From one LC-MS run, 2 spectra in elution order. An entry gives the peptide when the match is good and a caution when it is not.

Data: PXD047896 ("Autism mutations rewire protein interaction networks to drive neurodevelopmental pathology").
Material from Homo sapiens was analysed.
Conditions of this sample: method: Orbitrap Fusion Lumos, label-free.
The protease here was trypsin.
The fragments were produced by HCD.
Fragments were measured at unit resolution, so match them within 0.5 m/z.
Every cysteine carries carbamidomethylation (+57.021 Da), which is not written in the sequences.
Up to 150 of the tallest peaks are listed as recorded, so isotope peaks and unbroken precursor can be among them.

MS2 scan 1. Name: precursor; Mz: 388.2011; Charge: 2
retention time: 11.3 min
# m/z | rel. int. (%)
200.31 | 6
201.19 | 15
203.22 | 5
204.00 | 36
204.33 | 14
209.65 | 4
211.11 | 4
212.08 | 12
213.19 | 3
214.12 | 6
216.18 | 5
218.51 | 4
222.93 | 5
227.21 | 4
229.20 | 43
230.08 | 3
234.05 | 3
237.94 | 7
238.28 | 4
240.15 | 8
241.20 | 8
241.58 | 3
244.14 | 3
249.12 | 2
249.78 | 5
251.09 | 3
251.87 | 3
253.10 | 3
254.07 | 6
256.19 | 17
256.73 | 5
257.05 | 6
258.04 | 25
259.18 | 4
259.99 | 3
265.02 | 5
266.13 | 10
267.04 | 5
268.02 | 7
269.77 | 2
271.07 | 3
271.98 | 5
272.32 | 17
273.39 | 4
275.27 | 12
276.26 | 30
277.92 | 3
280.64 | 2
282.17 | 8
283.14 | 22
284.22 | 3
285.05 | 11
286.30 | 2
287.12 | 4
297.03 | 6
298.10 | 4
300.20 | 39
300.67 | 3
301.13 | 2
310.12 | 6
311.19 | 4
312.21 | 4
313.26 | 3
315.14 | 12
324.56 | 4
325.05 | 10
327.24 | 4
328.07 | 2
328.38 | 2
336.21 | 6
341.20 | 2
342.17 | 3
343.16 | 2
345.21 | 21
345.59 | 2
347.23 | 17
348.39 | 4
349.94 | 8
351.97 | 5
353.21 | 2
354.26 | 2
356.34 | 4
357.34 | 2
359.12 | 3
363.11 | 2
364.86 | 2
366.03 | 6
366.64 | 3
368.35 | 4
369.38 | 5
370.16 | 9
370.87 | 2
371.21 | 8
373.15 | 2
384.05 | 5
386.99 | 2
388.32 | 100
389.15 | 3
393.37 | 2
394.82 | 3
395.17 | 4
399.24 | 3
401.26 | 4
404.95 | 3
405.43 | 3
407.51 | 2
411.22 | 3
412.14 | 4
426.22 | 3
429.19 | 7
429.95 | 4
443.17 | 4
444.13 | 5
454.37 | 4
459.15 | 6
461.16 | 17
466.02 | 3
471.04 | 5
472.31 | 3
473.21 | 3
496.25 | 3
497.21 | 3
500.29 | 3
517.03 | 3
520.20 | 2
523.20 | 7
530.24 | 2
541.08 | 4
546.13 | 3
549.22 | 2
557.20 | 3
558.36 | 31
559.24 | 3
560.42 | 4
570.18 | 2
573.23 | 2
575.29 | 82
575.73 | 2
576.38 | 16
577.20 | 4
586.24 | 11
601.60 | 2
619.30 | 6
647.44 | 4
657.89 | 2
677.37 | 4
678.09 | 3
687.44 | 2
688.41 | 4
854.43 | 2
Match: SINNAEK
Confidence: 0.75
Assignments: 201.19 is b2; 276.26 is y2; 315.14 is b3; 347.23 is y3; 411.22 is b4-H2O; 429.19 is b4; 461.16 is y4; 500.29 is b5; 575.29 is y5; 688.41 is y6

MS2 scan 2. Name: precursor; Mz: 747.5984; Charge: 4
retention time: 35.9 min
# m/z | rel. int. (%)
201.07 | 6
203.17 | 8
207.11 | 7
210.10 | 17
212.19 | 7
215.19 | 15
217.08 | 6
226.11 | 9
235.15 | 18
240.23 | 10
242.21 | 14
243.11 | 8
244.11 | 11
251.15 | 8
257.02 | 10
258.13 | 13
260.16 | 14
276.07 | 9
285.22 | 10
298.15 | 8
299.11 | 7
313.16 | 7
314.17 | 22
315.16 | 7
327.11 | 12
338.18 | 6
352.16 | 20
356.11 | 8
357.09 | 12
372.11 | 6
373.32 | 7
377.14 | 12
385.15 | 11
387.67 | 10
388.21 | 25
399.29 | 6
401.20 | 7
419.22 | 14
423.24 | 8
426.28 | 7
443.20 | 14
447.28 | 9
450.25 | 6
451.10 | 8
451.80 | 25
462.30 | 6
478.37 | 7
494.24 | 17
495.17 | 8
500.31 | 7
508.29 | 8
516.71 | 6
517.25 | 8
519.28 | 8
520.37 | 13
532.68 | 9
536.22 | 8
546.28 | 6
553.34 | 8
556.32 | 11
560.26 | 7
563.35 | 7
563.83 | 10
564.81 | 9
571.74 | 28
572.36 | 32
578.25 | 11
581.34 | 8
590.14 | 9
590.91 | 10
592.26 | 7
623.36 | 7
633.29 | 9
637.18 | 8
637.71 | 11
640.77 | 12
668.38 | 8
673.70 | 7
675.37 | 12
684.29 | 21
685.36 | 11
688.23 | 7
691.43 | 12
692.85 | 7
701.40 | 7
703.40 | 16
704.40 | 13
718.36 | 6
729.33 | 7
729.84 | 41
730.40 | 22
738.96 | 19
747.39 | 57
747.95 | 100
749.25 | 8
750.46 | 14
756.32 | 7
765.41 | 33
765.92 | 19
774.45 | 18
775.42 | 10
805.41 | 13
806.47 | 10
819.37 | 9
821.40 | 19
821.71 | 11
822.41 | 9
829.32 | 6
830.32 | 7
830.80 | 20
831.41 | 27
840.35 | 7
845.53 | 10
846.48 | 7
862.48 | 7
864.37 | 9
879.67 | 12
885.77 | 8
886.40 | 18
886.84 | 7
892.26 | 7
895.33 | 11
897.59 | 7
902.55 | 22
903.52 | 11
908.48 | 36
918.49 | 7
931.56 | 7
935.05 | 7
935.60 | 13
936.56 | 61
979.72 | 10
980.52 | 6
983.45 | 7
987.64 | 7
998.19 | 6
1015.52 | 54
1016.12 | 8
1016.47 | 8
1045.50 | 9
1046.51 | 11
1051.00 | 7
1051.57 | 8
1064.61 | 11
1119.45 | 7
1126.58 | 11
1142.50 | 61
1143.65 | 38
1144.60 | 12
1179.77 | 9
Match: LAPSFSFHAAGLQMAGQM[Oxidation]PHSHQYSDR
Confidence: 0.70
Could also be: LAPSFSFHAAGLQMAGQMPHSH[Oxidation]QYSDR (confidence 0.20)
Positional isomers that this scan does not fully resolve.
Assignments for the first candidate: 377.14 is y3; 668.38 is y5; 729.84 is b14^2 or y12^2; 750.46 is b7; 765.41 is y13^2 or b15^2; 805.41 is y6; 830.80 is y14^2; 892.26 is y7; 931.56 is b18^2; 1015.52 is y18^2; 1051.00 is y19^2; 1126.58 is y9